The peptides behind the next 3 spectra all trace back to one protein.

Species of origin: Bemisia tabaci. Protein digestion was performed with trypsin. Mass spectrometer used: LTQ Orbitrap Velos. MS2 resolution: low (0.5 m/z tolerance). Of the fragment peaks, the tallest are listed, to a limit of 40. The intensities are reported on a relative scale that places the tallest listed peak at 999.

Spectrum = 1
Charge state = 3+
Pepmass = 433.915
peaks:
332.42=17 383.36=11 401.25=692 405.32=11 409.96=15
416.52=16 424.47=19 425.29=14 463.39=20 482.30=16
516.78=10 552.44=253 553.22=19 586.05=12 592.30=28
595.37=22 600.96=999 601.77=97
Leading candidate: VPADVLLEMGKK (prob. 99%)
Assigned peaks: y11+++ (401.25); y10++ (552.44); y5 (592.30); b6 (595.37); y11++ (600.96)

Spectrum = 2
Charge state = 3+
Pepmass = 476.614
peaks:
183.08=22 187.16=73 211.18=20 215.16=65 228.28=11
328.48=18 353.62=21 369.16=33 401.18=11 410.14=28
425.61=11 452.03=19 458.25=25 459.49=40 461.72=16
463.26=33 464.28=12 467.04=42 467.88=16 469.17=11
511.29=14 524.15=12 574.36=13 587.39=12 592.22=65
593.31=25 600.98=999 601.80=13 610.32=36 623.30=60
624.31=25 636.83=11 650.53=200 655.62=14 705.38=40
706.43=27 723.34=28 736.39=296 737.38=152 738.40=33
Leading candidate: KVPADVLLEMGKK (prob. 99%)
Assigned peaks: b2-NH3 (211.18); y8++ (459.49); y4 (463.26); y4 isotope (464.28); y11++ (600.98); b6 (610.32); y12++ (650.53); b7 (723.34)

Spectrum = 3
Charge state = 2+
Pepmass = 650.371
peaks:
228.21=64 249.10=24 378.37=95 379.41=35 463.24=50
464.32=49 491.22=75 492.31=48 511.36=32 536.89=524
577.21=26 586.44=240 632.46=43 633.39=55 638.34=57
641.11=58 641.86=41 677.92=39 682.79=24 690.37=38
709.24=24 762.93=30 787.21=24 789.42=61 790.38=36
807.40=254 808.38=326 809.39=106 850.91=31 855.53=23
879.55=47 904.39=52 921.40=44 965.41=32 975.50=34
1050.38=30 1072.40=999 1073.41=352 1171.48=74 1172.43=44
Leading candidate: KVPADVLLEMGK (prob. 99%)
Assigned peaks: b2 (228.21); b4-H2O (378.37); b4-H2O isotope (379.41); b5 (511.36); y10++ (536.89); y5 (577.21); y11++ (586.44); y6 (690.37); y7 (789.42); y7 isotope (790.38); y8 (904.39); b9 (965.41); y9 (975.50); y10 (1072.40); y10 isotope (1073.41); y11 (1171.48); y11 isotope (1172.43)

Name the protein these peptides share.
Carboxylic ester hydrolase (coe2, B3SST2).

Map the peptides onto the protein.
KVPADVLLEMGK (228-239), KVPADVLLEMGKK (228-240), VPADVLLEMGKK (229-240).

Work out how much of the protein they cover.
Sequence coverage: 13/404 residues, 3%.